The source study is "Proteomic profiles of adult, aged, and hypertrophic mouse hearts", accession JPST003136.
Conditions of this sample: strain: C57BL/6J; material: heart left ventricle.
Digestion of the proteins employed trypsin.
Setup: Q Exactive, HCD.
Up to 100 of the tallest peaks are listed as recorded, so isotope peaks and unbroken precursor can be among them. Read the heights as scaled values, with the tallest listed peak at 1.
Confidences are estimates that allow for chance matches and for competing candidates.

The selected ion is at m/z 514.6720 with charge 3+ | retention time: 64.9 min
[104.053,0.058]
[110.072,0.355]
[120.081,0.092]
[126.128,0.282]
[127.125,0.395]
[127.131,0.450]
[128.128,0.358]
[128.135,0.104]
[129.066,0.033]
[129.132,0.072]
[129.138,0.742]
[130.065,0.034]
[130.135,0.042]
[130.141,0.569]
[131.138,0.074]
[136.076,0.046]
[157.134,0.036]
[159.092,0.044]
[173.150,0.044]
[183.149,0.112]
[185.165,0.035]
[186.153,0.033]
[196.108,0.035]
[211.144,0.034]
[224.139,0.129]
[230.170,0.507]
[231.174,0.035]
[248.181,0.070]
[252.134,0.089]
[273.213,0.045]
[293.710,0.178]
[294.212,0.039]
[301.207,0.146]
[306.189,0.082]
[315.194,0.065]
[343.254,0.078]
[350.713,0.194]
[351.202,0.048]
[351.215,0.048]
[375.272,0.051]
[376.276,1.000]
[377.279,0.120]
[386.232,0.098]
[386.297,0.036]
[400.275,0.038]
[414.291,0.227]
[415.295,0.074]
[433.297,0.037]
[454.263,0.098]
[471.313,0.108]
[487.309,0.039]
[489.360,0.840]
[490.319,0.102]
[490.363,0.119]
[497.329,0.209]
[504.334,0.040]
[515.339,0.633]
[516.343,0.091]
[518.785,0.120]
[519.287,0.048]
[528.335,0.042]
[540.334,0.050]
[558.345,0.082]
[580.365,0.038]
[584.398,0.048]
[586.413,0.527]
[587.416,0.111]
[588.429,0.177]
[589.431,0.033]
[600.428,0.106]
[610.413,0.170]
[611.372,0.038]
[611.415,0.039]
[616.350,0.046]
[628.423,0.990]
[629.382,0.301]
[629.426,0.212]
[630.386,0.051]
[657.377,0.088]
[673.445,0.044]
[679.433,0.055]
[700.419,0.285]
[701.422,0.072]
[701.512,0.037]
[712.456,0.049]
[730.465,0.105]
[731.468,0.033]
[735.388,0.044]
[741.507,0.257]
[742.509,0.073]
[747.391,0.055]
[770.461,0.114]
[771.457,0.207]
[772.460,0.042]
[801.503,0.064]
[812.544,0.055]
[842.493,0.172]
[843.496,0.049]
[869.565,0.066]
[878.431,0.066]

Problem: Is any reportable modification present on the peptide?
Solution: Yes, the peptide has a TMT 6/10/11-plex tag on the N-terminus and a TMT 6/10/11-plex tag on K11.

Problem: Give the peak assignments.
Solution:
m/z 376.28: y1+ +K(tmt)
m/z 489.36: y2+ +L
m/z 586.41: y3+ +P
m/z 293.71: y3++
m/z 673.45: y4+ +S
m/z 730.47: y5+ +G
m/z 801.50: y6+ +A
m/z 301.21: b1+ +(tmt)-A
m/z 414.29: b2+ +L
m/z 628.42: b4+ +TL
m/z 741.51: b5+ +I
m/z 812.54: b6+ +A
m/z 869.57: b7+ +G
m/z 712.46: y5-H2O+
m/z 497.33: b3-H2O+
m/z 610.41: b4-H2O+
m/z 273.21: a1+
m/z 386.30: a2+
m/z 600.43: a4+
m/z 129.07: internal AG
m/z 183.15: internal PL-CO
m/z 211.14: internal PL
m/z 230.17: intact tag
m/z 126.13: reporter ion
m/z 127.13: reporter ion
m/z 127.13: reporter ion
m/z 128.13: reporter ion
m/z 128.14: reporter ion
m/z 129.13: reporter ion
m/z 129.14: reporter ion
m/z 130.14: reporter ion
m/z 130.14: reporter ion
m/z 131.14: reporter ion
m/z 231.17: intact tag isotope
m/z 294.21: y3++ isotope
m/z 377.28: y1+ isotope
m/z 415.30: b2+ isotope
m/z 490.36: y2+ isotope
m/z 587.42: y3+ isotope
m/z 611.42: b4-H2O+ isotope
m/z 629.43: b4+ isotope
m/z 731.47: y5+ isotope
m/z 742.51: b5+ isotope

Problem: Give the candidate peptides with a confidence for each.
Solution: (tmt)-ALTLIAGSPLK(tmt)
Confidence in the match: confident
Looks chimeric with: (tmt)-AVASAAAALVLK(tmt) (3+, m/z 515.01): b2+ 400.28, b3+ 471.31, b4+ 558.35, y3+ 588.43, b5+ 629.38, b6+ 700.42, y4+ 701.51, b7+ 771.46, b8+ 842.49